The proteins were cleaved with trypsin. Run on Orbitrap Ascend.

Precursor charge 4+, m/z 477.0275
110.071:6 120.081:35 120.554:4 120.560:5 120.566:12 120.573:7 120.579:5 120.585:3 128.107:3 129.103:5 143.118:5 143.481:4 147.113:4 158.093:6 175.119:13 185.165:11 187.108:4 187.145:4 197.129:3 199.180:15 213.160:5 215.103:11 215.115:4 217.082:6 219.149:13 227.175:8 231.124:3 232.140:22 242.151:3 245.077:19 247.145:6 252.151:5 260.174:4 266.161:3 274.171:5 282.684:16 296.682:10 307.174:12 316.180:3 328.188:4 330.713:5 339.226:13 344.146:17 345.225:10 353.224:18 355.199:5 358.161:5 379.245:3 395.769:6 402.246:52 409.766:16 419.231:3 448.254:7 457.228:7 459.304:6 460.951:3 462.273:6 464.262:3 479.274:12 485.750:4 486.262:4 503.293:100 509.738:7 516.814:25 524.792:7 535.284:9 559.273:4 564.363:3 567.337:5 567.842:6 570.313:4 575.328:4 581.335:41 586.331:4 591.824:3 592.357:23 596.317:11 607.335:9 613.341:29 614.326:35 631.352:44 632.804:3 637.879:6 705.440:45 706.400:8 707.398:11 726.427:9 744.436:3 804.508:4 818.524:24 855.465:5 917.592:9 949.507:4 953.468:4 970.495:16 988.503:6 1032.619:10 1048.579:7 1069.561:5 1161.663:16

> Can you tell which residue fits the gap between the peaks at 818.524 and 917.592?
Observed difference: 99.068. Matching residue: valine (V). Residue mass: 99.068.

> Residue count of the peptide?
Peptide length = 17 residues.

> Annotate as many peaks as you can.
Imm-H 110.071 | y1-NH3+ 158.093 | y1+ 175.119 | internal VL-CO 185.165 | internal VD-CO 187.108 | internal LL-CO 199.180 | internal VL 213.160 | internal VD 215.103 | y2-NH3+ 215.115 | internal DE-CO 217.082 | internal LL 227.175 | y2+ 232.140 | internal IQ 242.151 | internal DE 245.077 | y5++ 252.151 | b2+ 266.161 | b5++ 296.682 | y6-H2O++ 307.174 | y6++ 316.180 | internal IVD 328.188 | internal VDE 344.146 | y3+ 345.225 | b6++ 353.224 | internal DEI 358.161 | y4+ 402.246 | b7++ 409.766 | internal IVDE 457.228 | b8++ 459.304 | internal HNVL 464.262 | b4+ 479.274 | y9-H2O++ 485.750 | y5-NH3+ 486.262 | y5+ 503.293 | b9++ 516.814 | y10-H2O++ 535.284 | a5+ 564.363 | b5-NH3+ 575.328 | b10++ 581.335 | y11-H2O++ 591.824 | b5+ 592.357 | y6-H2O+ 613.341 | y6-NH3+ 614.326 | y6+ 631.352 | b11++ 637.879 | b6+ 705.440 | y7-H2O+ 726.427 | y7+ 744.436 | b7+ 818.524 | y8-H2O+ 855.465 | b8+ 917.592 | y9-H2O+ 970.495 | y9+ 988.503 | b9+ 1032.619 | y10-H2O+ 1069.561 | b10+ 1161.663

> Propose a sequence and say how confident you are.
KHNVLLIVDEIQTGIGR
How sure: almost certain

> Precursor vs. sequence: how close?
m/z (calc) = 477.0284; error = -1.8 ppm.